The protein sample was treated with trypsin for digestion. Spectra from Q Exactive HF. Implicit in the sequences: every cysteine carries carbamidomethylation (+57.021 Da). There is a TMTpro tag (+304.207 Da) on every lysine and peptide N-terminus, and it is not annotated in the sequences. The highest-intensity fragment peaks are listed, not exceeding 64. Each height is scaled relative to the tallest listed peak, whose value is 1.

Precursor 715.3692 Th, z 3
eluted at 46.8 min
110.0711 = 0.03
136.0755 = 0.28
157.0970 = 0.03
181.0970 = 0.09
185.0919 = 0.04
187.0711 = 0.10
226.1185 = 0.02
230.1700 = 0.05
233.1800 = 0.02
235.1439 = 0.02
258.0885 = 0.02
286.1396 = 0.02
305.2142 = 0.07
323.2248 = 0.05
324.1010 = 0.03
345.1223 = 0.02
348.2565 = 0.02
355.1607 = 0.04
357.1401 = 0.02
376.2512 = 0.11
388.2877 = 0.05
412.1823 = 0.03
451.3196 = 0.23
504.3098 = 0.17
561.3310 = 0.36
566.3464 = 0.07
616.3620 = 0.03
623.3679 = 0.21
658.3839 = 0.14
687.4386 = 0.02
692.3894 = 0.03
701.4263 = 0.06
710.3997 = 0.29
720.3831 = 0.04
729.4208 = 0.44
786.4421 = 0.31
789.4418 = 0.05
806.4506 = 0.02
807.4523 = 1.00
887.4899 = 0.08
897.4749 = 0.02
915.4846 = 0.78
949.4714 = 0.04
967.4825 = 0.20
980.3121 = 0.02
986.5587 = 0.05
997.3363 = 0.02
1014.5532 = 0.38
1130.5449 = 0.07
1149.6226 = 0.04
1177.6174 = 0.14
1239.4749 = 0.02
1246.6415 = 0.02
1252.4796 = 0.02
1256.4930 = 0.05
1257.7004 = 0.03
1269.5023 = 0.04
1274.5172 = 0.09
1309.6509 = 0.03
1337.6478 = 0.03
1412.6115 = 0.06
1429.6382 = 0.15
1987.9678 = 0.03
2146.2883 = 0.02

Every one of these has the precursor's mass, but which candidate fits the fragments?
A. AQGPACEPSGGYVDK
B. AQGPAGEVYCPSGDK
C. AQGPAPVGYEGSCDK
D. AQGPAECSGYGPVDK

Option: B; peptide: AQGPAGEVYCPSGDK.

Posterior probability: 99%
Fragment annotation:
136.08,Y immonium
157.10,internal PS-28
185.09,internal PS
187.07,internal GE
226.12,internal GPA
258.09,internal CP
286.14,internal GEV
305.21,tag ion
324.10,internal YC
345.12,internal CPS
348.26,a1
355.16,internal PAGE
357.14,internal PSGD
376.25,b1
451.32,y1
504.31,b2
561.33,b3
566.35,y2
623.37,y3
658.38,b4
692.39,y4-18
701.43,a5
710.40,y4
729.42,b5
786.44,b6
789.44,y5-18
807.45,y5
887.49,a7
897.47,b7-18
915.48,b7
949.47,y6-18
967.48,y6
986.56,a8
1014.55,b8
1130.54,y7
1149.62,a9
1177.62,b9
1309.65,a10
1337.65,b10